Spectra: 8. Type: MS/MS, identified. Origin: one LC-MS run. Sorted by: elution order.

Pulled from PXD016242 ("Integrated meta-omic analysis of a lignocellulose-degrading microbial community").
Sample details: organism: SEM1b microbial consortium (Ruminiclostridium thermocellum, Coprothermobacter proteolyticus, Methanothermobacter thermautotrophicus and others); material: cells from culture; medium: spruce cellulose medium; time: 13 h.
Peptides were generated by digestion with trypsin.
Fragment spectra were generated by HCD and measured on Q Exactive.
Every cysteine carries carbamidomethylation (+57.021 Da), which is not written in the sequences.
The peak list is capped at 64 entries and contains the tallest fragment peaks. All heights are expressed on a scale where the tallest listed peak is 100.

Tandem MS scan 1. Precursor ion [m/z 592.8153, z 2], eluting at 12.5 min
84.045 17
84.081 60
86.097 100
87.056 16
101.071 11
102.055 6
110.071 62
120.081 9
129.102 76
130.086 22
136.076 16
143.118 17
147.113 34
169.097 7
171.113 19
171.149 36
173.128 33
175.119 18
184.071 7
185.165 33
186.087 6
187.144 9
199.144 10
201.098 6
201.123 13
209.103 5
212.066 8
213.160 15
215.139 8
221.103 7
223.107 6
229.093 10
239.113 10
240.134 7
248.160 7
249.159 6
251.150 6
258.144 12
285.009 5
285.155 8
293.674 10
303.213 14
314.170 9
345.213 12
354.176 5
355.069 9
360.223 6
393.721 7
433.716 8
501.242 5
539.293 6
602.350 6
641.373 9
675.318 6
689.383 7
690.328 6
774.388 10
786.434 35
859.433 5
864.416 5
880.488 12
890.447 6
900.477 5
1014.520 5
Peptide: VANNPSLENVK, probability 99%
Backbone bonds with an ion: 7 of 10
Source protein: Iron-containing alcohol dehydrogenase (Cthe_2579, A3DIK0)
Neutral mass: 1183.616 Da
Explained peaks: {"84.045": "imm. E-H2O", "84.081": "imm. K-NH3", "86.097": "imm. L/I", "87.056": "imm. N", "102.055": "imm. E", "129.102": "y1-H2O", "130.086": "y1-NH3", "143.118": "a2", "147.113": "y1", "171.113": "b2", "285.155": "b3", "360.223": "y3", "393.721": "y7^2", "602.350": "y5", "689.383": "y6", "786.434": "y7", "900.477": "y8", "1014.520": "y9"}

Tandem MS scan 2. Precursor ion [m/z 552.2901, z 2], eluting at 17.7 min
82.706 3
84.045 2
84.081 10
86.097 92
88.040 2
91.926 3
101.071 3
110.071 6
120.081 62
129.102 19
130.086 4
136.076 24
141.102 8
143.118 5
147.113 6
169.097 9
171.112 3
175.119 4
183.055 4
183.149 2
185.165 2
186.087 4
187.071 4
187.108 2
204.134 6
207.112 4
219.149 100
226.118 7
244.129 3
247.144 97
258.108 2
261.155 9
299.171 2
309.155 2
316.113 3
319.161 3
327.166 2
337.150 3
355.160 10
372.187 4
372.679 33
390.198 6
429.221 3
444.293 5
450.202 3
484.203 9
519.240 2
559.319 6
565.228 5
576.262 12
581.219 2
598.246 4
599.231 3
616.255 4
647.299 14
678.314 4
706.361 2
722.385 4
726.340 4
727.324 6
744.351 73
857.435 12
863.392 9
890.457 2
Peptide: FVIPAGEENK, probability 99%
Backbone bonds with an ion: 8 of 9
Source protein: 3-dehydroquinate synthase (aroB, A3DDJ2)
Neutral mass: 1102.566 Da
Explained peaks: {"84.045": "imm. E-H2O", "84.081": "imm. K-NH3", "86.097": "imm. L/I", "120.081": "imm. F", "129.102": "y1-H2O", "130.086": "y1-NH3", "141.102": "int(PA-CO)", "147.113": "y1", "169.097": "int(PA)", "187.071": "int(GE)", "219.149": "a2", "226.118": "int(PAG)", "244.129": "y2-NH3", "247.144": "b2", "258.108": "int(AGE)", "261.155": "y2", "316.113": "int(GEE)", "355.160": "int(PAGE)", "372.187": "y3-H2O", "372.679": "y7^2", "390.198": "y3", "429.221": "y8^2", "484.203": "int(PAGEE)", "519.240": "y4", "576.262": "y5", "598.246": "int(PAGEEN)", "647.299": "y6", "726.340": "y7-H2O", "727.324": "y7-NH3", "744.351": "y7", "857.435": "y8"}

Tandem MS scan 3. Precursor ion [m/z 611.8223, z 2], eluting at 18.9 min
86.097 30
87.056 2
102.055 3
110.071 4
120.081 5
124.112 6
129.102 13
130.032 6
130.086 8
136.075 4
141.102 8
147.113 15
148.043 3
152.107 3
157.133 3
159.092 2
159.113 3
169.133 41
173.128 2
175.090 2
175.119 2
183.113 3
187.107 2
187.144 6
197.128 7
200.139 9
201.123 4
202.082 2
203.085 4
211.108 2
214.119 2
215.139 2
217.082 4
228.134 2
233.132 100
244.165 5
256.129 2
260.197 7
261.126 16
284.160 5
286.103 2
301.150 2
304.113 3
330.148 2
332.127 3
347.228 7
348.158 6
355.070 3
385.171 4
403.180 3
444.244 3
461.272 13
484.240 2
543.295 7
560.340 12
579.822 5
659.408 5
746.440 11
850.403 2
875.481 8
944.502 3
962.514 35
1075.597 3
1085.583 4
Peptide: M(+15.99)ISESVVNSLK, probability 99%
Backbone bonds with an ion: 10 of 10
Source protein: Aminotransferase (Cthe_0580, A3DCY7)
Neutral mass: 1221.630 Da
Explained peaks: {"86.097": "imm. L/I", "87.056": "imm. N", "102.055": "imm. E", "129.102": "y1-H2O", "130.086": "y1-NH3", "147.113": "y1", "159.113": "int(SV-CO)", "173.128": "int(IS-CO)", "183.113": "int(IS-H2O)", "187.107": "int(SV)", "197.128": "b2-CH4SO", "201.123": "int(IS)", "202.082": "int(NS)", "214.119": "int(VN)", "217.082": "int(SE)", "233.132": "a2", "260.197": "y2", "261.126": "b2", "284.160": "b3-CH4SO", "286.103": "int(SES-H2O)", "301.150": "int(VNS)", "304.113": "int(SES)", "330.148": "b3-H2O", "347.228": "y3", "348.158": "b3", "403.180": "int(SESV)", "444.244": "y4-NH3", "461.272": "y4", "560.340": "y5", "579.822": "precursor-CH4SO^2", "659.408": "y6", "746.440": "y7", "875.481": "y8", "944.502": "y9-H2O", "962.514": "y9", "1075.597": "y10"}

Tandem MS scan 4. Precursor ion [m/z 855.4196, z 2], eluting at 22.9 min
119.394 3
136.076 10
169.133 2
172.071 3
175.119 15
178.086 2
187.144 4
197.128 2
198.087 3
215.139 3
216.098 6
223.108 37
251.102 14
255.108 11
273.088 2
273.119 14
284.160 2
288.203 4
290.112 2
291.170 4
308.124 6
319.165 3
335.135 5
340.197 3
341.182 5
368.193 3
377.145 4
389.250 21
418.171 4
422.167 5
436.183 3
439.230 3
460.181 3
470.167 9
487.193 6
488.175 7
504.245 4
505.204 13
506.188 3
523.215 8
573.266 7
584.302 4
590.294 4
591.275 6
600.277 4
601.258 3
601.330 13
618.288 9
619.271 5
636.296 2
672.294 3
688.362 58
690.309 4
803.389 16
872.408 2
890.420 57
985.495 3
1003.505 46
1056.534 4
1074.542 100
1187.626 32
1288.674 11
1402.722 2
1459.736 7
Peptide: SYGNTIALSDSPDTIR, probability 99%
Backbone bonds with an ion: 13 of 15
Source protein: Tryptophan--tRNA ligase (trpS, A3DD92)
Neutral mass: 1708.825 Da
Explained peaks: {"136.076": "imm. Y", "172.071": "int(GN)", "175.119": "y1", "187.144": "int(TI-CO)", "197.128": "int(TI-H2O)", "198.087": "int(NT-H2O)", "215.139": "int(TI)", "216.098": "int(NT)", "223.108": "a2", "251.102": "b2", "255.108": "int(GNT-H2O)", "273.119": "int(GNT)", "288.203": "y2", "290.112": "b3-H2O", "308.124": "b3", "335.135": "int(YGN)", "389.250": "y3", "422.167": "b4", "436.183": "int(YGNT)", "505.204": "b5-H2O", "506.188": "b5-NH3", "523.215": "b5", "584.302": "y5-NH3", "601.330": "y5", "618.288": "b6-H2O", "619.271": "b6-NH3", "636.296": "b6", "688.362": "y6", "690.309": "b7-NH3", "803.389": "y7", "872.408": "y8-H2O", "890.420": "y8", "985.495": "y9-H2O", "1003.505": "y9", "1056.534": "y10-H2O", "1074.542": "y10", "1187.626": "y11", "1288.674": "y12", "1402.722": "y13", "1459.736": "y14"}

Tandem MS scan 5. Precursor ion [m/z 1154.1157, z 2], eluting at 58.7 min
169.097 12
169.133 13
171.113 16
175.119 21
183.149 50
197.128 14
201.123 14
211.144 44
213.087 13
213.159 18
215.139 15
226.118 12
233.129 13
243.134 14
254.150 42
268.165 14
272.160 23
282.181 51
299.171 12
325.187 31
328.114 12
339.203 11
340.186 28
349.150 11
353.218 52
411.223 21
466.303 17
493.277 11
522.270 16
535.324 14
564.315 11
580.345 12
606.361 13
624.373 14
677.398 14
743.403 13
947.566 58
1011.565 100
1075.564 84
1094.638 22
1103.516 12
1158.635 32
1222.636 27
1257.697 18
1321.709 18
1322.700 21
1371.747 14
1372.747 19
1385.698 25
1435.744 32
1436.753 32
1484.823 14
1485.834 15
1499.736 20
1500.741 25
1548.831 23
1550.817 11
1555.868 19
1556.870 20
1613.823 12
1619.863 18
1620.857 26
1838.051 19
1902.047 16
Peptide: GLTAPLAALNYFPPM(+15.99)VISM(+15.99)IR, probability 90%
Backbone bonds with an ion: 9 of 20
Source protein: Type II secretion system F domain-containing protein (Cthe_1105, A3DEF8)
Neutral mass: 2306.217 Da
Explained peaks: {"171.113": "b2", "175.119": "y1", "254.150": "b3-H2O", "272.160": "b3", "282.181": "int(APL)", "299.171": "int(ALN)", "325.187": "b4-H2O", "353.218": "int(APLA)", "466.303": "int(PLAAL)", "522.270": "y4", "535.324": "b6-H2O", "580.345": "int(PLAALN)", "606.361": "b7-H2O", "624.373": "b7", "677.398": "b8-H2O", "1011.565": "y9-CH4SO", "1075.564": "y9", "1158.635": "y10-CH4SO", "1222.636": "y10", "1385.698": "y11", "1435.744": "y12-CH4SO", "1436.753": "y12-CH4SO+i", "1499.736": "y12", "1500.741": "y12+i", "1548.831": "y13-CH4SO", "1619.863": "y14-CH4SO", "1620.857": "y14-CH4SO+i"}

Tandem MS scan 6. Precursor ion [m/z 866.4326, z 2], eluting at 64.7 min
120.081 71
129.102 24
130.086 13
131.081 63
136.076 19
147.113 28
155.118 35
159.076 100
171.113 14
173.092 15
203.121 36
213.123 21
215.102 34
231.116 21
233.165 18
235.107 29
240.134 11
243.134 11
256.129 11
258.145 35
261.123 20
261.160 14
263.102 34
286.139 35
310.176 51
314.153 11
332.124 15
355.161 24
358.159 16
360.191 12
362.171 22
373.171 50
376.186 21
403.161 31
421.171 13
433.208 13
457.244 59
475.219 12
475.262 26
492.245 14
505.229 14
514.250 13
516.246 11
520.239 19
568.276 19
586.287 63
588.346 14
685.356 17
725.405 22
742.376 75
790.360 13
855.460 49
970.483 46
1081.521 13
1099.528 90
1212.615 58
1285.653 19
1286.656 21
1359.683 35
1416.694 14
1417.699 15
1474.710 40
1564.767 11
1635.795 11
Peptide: SAVDFLEDLGVEFYK, probability 90%
Backbone bonds with an ion: 13 of 14
Source protein: Pseudaminic acid synthase (Cthe_2229, A3DHK2)
Neutral mass: 1730.851 Da
Explained peaks: {"120.081": "imm. F", "129.102": "y1-H2O", "130.086": "y1-NH3", "131.081": "a2", "136.076": "imm. Y", "147.113": "y1", "159.076": "b2", "171.113": "int(AV)", "215.102": "int(VD)", "233.165": "int(FL-CO)", "235.107": "int(DF-CO)", "240.134": "b3-H2O", "243.134": "int(LE)", "258.145": "b3", "261.160": "int(FL)", "263.102": "int(DF)", "286.139": "int(AVD)", "310.176": "y2", "355.161": "b4-H2O", "358.159": "int(LED)", "362.171": "int(VDF)", "373.171": "b4", "376.186": "int(DFL)", "433.208": "int(AVDF)", "457.244": "y3", "492.245": "a5", "505.229": "int(DFLE)", "520.239": "b5", "568.276": "y4-H2O", "586.287": "y4", "685.356": "y5", "742.376": "y6", "855.460": "y7", "970.483": "y8", "1081.521": "y9-H2O", "1099.528": "y9", "1212.615": "y10", "1359.683": "y11", "1474.710": "y12"}

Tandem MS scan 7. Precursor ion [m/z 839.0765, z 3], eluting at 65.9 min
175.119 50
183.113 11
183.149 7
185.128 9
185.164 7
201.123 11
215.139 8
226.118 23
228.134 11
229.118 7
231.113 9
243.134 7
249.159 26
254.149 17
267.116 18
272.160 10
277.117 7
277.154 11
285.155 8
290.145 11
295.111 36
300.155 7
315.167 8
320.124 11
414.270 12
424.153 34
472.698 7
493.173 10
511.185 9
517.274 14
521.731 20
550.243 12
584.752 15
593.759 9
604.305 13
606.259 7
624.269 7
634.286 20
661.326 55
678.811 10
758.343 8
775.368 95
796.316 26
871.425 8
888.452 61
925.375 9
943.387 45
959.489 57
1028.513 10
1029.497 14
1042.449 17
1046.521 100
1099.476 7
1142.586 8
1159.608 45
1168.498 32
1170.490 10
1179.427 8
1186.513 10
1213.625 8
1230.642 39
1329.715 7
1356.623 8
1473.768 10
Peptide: M(+15.99)FESLGDFVGSVAISALNGSNLDR, probability 99%
Backbone bonds with an ion: 20 of 23
Source protein: GTPase Era (era, B5Y7V1)
Neutral mass: 2514.208 Da
Explained peaks: {"175.119": "y1", "183.113": "int(SL-H2O)", "185.128": "int(AI)", "201.123": "int(SL)", "228.134": "int(LN)", "229.118": "int(LD)", "231.113": "b2-CH4SO", "254.149": "int(AIS-H2O)", "267.116": "a2", "272.160": "int(AIS)", "277.117": "int(FE)", "285.155": "int(LNG)", "290.145": "y2", "295.111": "b2", "315.167": "int(SNL)", "320.124": "int(GDF)", "424.153": "b3", "493.173": "b4-H2O", "511.185": "b4", "517.274": "y4", "604.305": "y5", "606.259": "b5-H2O", "624.269": "b5", "661.326": "y6", "758.343": "y7-NH3", "775.368": "y7", "796.316": "b7", "871.425": "y8-NH3", "888.452": "y8", "925.375": "b8-H2O", "943.387": "b8", "959.489": "y9", "1028.513": "y10-H2O", "1029.497": "y10-NH3", "1042.449": "b9", "1046.521": "y10", "1099.476": "b10", "1142.586": "y11-NH3", "1159.608": "y11", "1168.498": "b11-H2O", "1186.513": "b11", "1213.625": "y12-NH3", "1230.642": "y12", "1329.715": "y13", "1356.623": "b13", "1473.768": "y15"}

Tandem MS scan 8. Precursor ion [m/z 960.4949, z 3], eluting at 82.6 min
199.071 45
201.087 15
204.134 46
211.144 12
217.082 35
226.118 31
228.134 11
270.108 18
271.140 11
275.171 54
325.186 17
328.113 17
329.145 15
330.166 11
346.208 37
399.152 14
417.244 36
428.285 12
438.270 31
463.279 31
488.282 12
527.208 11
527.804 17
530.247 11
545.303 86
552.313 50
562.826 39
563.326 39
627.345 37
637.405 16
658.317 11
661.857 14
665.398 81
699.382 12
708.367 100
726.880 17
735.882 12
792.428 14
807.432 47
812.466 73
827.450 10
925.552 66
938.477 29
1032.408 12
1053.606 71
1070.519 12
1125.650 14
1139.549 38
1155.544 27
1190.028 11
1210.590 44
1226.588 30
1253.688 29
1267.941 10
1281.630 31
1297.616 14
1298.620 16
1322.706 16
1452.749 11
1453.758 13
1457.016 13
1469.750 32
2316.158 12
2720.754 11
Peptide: LPQVGGIFIQAESELAASNM(+15.99)VYGAAAAGK, probability 98%
Backbone bonds with an ion: 20 of 28
Source protein: Ketoisovalerate oxidoreductase subunit VorB (VOR) (2-oxoisovalerate oxidoreductase beta chain) (2-oxoisovalerate ferredoxinreductase subunit beta) (COPRO5265_0785, B5Y8N5)
Neutral mass: 2878.463 Da
Explained peaks: {"199.071": "int(ES-H2O)", "201.087": "int(AE)", "204.134": "y2", "211.144": "b2", "217.082": "int(ES)", "226.118": "int(PQ)", "228.134": "int(QV)", "271.140": "int(GAAA)", "275.171": "y3", "325.186": "int(PQV)", "329.145": "int(QAE)", "330.166": "int(SEL)", "346.208": "y4", "417.244": "y5", "438.270": "b4", "488.282": "y6", "545.303": "y7", "552.313": "b6", "637.405": "a7", "665.398": "b7", "708.367": "y8", "807.432": "y9", "812.466": "b8", "925.552": "b9", "1053.606": "b10", "1155.544": "y12", "1226.588": "y13", "1253.688": "b12", "1297.616": "y14", "1298.620": "y14+i", "1322.706": "b13-H2O", "1469.750": "b14"}